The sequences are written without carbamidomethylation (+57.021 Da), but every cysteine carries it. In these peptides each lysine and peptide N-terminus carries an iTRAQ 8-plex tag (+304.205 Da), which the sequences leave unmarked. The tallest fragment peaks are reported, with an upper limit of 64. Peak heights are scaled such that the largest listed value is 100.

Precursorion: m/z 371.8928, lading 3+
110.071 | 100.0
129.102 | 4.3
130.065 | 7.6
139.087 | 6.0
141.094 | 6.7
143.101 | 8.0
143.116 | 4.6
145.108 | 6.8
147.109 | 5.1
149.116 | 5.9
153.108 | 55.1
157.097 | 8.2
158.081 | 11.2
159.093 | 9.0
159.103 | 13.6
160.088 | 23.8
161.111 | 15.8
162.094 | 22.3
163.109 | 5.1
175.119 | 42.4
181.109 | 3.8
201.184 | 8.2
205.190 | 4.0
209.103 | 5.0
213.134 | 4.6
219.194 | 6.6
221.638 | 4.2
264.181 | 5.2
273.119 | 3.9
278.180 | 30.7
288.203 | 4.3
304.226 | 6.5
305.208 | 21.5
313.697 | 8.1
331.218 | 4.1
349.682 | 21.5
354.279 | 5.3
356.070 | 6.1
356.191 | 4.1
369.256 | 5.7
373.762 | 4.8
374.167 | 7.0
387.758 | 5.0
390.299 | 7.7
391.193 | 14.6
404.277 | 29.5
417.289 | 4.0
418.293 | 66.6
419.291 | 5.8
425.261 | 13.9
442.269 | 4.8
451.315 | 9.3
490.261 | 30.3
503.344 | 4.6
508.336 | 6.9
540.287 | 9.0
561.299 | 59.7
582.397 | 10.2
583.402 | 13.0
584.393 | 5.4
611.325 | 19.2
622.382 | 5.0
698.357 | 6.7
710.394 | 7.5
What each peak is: 175.12 (y1) | 288.20 (y2) | 425.26 (y3) | 213.13 (y3^2) | 540.29 (y4) | 611.33 (y5) | 710.39 (y6) | 404.28 (b1) | 503.34 (b2) | 110.07 (imm. H)
Hits:
1) VVADHIR (prob. 99%)
Chemical formula: C42[13C]7H84N15[15N]O13 | Bonds covered: 6 of 6 | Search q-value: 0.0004 | Protein's organism: Phaeodactylum tricornutum | Measured neutral mass: 1112.657 Da | Residues the ladder does not order: none

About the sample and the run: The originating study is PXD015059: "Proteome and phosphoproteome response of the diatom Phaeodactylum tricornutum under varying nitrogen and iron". Taxon: Phaeodactylum tricornutum. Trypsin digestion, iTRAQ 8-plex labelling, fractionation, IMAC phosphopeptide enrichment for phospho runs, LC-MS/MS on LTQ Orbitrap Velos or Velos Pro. Sample details: material: cells. Digestion was done with trypsin. Instrument = LTQ Orbitrap Velos.